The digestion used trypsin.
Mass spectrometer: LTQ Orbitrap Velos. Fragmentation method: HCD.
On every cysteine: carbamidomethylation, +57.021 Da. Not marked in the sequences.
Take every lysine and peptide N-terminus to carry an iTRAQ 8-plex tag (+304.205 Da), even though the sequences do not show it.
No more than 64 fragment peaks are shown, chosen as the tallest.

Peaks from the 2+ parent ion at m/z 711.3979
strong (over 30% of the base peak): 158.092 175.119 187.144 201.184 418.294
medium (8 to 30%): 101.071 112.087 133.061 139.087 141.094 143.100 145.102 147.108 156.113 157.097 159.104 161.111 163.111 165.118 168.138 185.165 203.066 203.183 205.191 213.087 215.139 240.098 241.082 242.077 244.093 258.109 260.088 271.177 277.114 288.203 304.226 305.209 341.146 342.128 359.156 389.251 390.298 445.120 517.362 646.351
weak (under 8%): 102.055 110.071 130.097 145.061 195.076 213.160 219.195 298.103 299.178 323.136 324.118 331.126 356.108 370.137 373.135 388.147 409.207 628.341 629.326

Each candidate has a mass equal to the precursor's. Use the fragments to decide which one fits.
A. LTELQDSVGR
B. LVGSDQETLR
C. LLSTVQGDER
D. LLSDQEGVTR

Answer: B
The number of matched b and y ions is 2 for A, 6 for B, 2 for C and 2 for D.

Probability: 0.99
Annotated peaks: imm. Q = 101.071, imm. E = 102.055, imm. R-NH3 = 112.087, y1-NH3 = 158.092, y1 = 175.119, int GSD-H2O = 242.077, int GSD = 260.088, y2-NH3 = 271.177, y2 = 288.203, tag ion = 305.209, int SDQ = 331.126, int QET-H2O = 341.146, int QET = 359.156, int DQE = 373.135, int GSDQ = 388.147, y3 = 389.251, a1 = 390.298, b1 = 418.294, b2 = 517.362, y5-H2O = 628.341, y5-NH3 = 629.326, y5 = 646.351